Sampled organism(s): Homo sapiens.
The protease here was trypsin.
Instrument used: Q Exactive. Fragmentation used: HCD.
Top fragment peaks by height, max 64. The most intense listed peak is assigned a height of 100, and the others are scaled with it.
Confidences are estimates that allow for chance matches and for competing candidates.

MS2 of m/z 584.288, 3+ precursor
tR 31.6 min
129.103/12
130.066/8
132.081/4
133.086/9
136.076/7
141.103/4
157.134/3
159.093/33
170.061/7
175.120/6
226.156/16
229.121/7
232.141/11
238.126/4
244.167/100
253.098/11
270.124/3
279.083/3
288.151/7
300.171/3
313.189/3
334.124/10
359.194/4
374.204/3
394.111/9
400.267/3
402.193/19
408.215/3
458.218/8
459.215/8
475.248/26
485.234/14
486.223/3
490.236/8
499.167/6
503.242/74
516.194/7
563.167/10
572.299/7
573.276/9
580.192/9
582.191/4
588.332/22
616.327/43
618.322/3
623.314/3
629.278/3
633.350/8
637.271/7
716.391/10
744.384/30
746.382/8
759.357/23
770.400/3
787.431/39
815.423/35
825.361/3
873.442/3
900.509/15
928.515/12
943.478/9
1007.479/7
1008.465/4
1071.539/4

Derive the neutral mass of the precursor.
The neutral mass is 1749.842 Da, from (m/z − 1.00728) × 3.

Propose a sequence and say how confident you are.
RMNTLQAIWM[Oxidation]MDPK
Reliability: 95%
Competing matches: RMNTLQAIWMM[Oxidation]DPK 5%
The fragments leave the site open.

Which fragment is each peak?
y2: 244.167
y3: 359.194
y4: 490.236
y5: 637.271
y8: 1007.479
b2: 288.151
b3: 402.193
b4: 503.242
b5: 616.327
b6: 744.384
b7: 815.423
b7^2: 408.215
b8: 928.515
y1-H2O: 129.103
y2-H2O: 226.156
y5-CH4SO: 573.276
y6-CH4SO: 759.357
y8-CH4SO: 943.478
y9-CH4SO: 1071.539
b4-H2O: 485.234
a4: 475.248
a5: 588.332
a6: 716.391
a7: 787.431
a8: 900.509
internal M[Oxidation]M: 279.083
internal IW: 300.171
internal LQA: 313.189
internal WM[Oxidation]: 334.124
internal M[Oxidation]MD: 394.111
internal WM[Oxidation]MD: 580.192
imm. W: 159.093

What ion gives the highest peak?
The ion y2 accounts for m/z 244.167: the last 2 residues (PK), charge 1+.